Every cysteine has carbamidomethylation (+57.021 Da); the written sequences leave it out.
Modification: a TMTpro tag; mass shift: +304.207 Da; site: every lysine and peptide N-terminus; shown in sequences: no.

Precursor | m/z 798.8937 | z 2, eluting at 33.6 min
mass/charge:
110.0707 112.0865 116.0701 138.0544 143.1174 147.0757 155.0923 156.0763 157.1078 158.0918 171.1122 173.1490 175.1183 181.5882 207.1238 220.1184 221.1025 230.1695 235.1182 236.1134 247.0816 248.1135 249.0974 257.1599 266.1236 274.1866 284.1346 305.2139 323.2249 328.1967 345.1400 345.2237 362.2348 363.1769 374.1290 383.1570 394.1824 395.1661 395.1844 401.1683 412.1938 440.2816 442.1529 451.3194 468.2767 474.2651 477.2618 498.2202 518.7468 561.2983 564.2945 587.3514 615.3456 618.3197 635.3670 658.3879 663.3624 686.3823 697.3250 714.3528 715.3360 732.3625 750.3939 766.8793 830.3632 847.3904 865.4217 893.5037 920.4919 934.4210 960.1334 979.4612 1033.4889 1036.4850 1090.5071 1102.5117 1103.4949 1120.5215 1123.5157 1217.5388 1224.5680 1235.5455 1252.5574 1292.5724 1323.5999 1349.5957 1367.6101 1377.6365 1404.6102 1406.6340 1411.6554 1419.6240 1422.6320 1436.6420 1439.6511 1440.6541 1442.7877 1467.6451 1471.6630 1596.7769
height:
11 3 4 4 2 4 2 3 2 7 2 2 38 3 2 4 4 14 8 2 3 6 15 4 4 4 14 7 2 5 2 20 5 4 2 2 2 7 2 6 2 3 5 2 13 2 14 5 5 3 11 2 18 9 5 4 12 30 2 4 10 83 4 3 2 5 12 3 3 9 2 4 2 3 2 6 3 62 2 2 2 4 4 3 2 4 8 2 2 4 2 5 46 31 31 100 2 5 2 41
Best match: GDSVSDNGSEAVR
Estimated confidence: almost certain, 99%
Not ruled out: -
Modified residues: only the fixed ones; Theoretical neutral mass: 1595.7712 Da; Explained intensity: 46%; Bonds covered: 12 of 12; Protein: Programmed cell death protein 4 (Pdcd4, Q61823); Organism: Mus musculus
Fragment assignments: 112.0865 imm(R-NH3), 157.1078 y1-H2O+, 158.0918 y1-NH3+, 175.1183 y1+, 257.1599 y2-NH3+, 274.1866 y2+, 305.2139 whole tag, 328.1967 y3-NH3+, 345.1400 internal GSEA, 345.2237 y3+, 362.2348 b1+, 374.1290 internal SDNG, 474.2651 y4+, 477.2618 b2+, 561.2983 y5+, 564.2945 b3+, 618.3197 y6+, 635.3670 a4+, 663.3624 b4+, 714.3528 y7-H2O+, 715.3360 y7-NH3+, 732.3625 y7+, 750.3939 b5+, 830.3632 y8-NH3+, 847.3904 y8+, 865.4217 b6+, 934.4210 y9+, 979.4612 b7+, 1033.4889 y10+, 1036.4850 b8+, 1102.5117 y11-H2O+, 1103.4949 y11-NH3+, 1120.5215 y11+, 1123.5157 b9+, 1217.5388 y12-H2O+, 1224.5680 a10+, 1235.5455 y12+, 1252.5574 b10+, 1323.5999 b11+, 1596.7769 prec+

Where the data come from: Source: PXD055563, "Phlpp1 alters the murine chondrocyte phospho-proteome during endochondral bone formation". Origin (species): Mus musculus. Experimental condition: material: chondrocytes; extract: total protein (unenriched); fraction: 05. The protease used was trypsin. Acquisition was done on Orbitrap Fusion Lumos.